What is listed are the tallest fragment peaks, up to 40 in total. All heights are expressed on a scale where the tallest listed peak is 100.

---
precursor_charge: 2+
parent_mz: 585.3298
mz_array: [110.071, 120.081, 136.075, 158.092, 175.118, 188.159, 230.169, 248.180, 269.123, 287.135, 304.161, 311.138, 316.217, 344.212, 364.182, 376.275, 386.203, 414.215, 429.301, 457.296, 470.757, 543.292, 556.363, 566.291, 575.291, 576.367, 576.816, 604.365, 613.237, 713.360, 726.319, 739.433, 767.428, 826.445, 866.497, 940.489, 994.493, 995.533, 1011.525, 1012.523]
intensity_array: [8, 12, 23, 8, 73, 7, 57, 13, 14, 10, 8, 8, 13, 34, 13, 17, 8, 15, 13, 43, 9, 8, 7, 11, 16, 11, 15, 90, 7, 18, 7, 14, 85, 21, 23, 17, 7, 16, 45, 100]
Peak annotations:
m/z 120.081: F immonium
m/z 136.075: Y immonium
m/z 158.092: y1-NH3
m/z 175.118: y1
m/z 230.169: cleaved tag
m/z 287.135: y2-NH3
m/z 304.161: y2
m/z 311.138: int(FY)
m/z 316.217: a1
m/z 344.212: b1
m/z 386.203: y3-NH3
m/z 429.301: a2
m/z 457.296: b2
m/z 566.291: y4
m/z 576.367: a3
m/z 576.816: parent-NH3^2+
m/z 604.365: b3
m/z 713.360: y5
m/z 739.433: a4
m/z 767.428: b4
m/z 826.445: y6
m/z 866.497: b5
m/z 995.533: b6
Proposed peptide: [+229.1629]-NLFYVER
Assignment confidence: 0.99
Competing matches: none
Mods: a TMT 6/10/11-plex tag on the N-terminus
Theoretical neutral mass: 1168.6443 Da
Cleavages seen: 6 of 6
Stretches of unproven order: none

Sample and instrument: The sample was prepared from Canis lupus familiaris. Digested with trypsin. Spectra from Orbitrap Fusion Lumos.